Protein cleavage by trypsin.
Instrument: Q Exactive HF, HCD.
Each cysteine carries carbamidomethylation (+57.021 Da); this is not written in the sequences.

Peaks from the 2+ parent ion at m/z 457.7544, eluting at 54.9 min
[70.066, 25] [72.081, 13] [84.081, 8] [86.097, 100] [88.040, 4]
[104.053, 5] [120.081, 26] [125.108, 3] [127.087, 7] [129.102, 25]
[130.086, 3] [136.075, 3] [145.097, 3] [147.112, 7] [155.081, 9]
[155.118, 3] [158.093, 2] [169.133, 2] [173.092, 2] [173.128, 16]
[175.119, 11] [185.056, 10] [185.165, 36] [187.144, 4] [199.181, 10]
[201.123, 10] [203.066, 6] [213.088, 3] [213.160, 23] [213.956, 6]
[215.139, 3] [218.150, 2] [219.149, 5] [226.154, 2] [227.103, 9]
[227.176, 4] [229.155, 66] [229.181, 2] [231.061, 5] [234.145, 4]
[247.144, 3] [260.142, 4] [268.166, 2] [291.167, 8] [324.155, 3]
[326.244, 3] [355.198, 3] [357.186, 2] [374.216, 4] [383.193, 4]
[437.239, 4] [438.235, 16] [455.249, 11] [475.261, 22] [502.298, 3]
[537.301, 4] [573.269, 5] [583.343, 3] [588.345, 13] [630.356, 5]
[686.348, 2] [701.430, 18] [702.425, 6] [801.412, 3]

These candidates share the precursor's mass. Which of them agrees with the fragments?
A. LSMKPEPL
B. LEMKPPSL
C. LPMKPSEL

It is A, LSMKPEPL.

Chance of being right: 0.95
Labelled peaks:
y2 +PL: 229.155
y4 +PE: 455.249
y5 +K: 583.343
y7 +SM: 801.412
b2 +LS: 201.123
b6: 686.348
y4-H2O: 437.239
a2: 173.128
PEP internal: 324.155
KPE internal: 355.198
immonium P: 70.066
immonium K-NH3: 84.081
immonium L/I: 86.097
immonium M: 104.053